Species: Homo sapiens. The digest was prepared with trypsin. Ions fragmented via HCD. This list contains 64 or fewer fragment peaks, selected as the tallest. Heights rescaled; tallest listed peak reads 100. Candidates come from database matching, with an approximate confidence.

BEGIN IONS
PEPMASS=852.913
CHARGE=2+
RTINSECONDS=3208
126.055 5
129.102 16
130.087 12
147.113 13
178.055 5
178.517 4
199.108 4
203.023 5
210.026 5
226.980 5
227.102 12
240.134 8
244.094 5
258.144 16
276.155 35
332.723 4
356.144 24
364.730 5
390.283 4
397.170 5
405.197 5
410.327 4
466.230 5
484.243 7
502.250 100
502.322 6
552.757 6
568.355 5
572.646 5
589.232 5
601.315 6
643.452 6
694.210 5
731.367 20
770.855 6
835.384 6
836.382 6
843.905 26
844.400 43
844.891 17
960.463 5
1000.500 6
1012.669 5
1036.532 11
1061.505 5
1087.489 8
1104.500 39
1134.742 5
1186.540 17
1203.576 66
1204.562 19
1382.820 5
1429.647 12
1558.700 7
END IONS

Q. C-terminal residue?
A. Lysine (K)

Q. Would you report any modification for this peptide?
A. No modification to report.

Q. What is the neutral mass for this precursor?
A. 1703.811 Da. Working: subtract the proton mass 1.00728 from the m/z, then multiply by 2.

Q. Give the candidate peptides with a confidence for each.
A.
1) QDYQAVRNEVPEEK, 0.99

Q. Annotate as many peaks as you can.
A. y4 at 502.250, b10 at 1203.576, y7 at 844.400, b9 at 1104.500, y2 at 276.155, precursor-18^2+ at 843.905, internal-PEE at 356.144, y12^2+ at 731.367, b10-17 at 1186.540, y2-18 at 258.144, y1-18 at 129.102, y1 at 147.113, b12 at 1429.647, y1-17 at 130.087, internal-PE at 227.102, b9-17 at 1087.489, y4-18 at 484.243, b13 at 1558.700, b9^2+ at 552.757, b13-18^2+ at 770.855, y8 at 1000.500, y5 at 601.315, b2 at 244.094, b5-17 at 589.232, y3 at 405.197, internal-PE-28 at 199.108